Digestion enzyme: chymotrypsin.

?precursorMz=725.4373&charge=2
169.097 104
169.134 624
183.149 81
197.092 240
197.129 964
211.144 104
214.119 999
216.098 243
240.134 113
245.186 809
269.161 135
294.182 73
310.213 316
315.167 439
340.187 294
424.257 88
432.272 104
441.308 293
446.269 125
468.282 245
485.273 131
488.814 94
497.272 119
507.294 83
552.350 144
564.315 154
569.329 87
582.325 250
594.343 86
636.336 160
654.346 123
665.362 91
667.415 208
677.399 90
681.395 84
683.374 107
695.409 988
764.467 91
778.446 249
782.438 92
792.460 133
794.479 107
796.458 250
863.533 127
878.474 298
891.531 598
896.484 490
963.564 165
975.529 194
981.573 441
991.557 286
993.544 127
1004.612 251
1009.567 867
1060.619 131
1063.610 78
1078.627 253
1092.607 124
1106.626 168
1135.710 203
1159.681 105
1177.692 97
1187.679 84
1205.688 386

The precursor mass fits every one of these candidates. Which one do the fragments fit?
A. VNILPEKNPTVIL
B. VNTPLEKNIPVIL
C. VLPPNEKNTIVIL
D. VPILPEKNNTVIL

B fits best.

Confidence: 0.99
Marked peaks: b2 = 214.119 | int(PLEKNI) = 695.409 | b9 = 1009.567 | y2 = 245.186 | b8 = 896.484 | a9 = 981.573 | b3 = 315.167 | b11 = 1205.688 | int(IPV) = 310.213 | b8-H2O = 878.474 | int(PLE) = 340.187 | y4 = 441.308 | b9-H2O = 991.557 | a10 = 1078.627 | int(PLEKN) = 582.325 | int(PLEK) = 468.282 | b2-NH3 = 197.092 | y10 = 1135.710 | b10 = 1106.626 | b6-H2O = 636.336 | int(LEKN) = 485.273 | b6 = 654.346 | a11 = 1177.692 | b7 = 782.438 | int(NIPV) = 424.257 | b11-H2O++ = 594.343 | b11-H2O = 1187.679 | b5-H2O = 507.294